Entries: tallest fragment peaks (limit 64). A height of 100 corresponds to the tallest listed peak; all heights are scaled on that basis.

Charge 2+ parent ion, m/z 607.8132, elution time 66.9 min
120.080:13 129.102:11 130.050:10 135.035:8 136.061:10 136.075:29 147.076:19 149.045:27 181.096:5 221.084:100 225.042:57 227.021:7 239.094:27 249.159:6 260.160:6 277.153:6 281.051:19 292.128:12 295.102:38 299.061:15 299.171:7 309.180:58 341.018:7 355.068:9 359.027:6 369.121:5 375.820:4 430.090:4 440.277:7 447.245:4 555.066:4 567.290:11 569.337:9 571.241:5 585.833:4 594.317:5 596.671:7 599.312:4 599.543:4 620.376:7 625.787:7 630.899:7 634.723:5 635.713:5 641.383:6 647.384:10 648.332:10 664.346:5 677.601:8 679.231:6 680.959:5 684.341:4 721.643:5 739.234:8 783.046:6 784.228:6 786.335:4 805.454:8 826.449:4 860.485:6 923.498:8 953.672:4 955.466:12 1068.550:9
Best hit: YQKFPQYLQ
Estimated probability: 0.95
Modifications: none
Precursor mass error: -1.1 ppm
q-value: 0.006
Neutral mass: 1213.612 Da
Order not shown by the fragments: Y1-Q2, K3-F4, Q6-Y7
Peaks accounted for: 147.076: y1, 260.160: y2, 648.332: y5, 923.498: y7, 292.128: b2, 567.290: b4, 664.346: b5, 955.466: b7, 1068.550: b8, 130.050: y1-17, 120.080: Imm-F, 136.075: Imm-Y

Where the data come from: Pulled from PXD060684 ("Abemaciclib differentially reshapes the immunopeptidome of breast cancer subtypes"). Derived from Homo sapiens. Sample conditions: strain: CAMA-1; material: cell line; health: breast adenocarcinoma (HR+); treatment: abemaciclib. Proteolytic digestion was not part of the sample preparation. Mass spectrometer used: LTQ FT.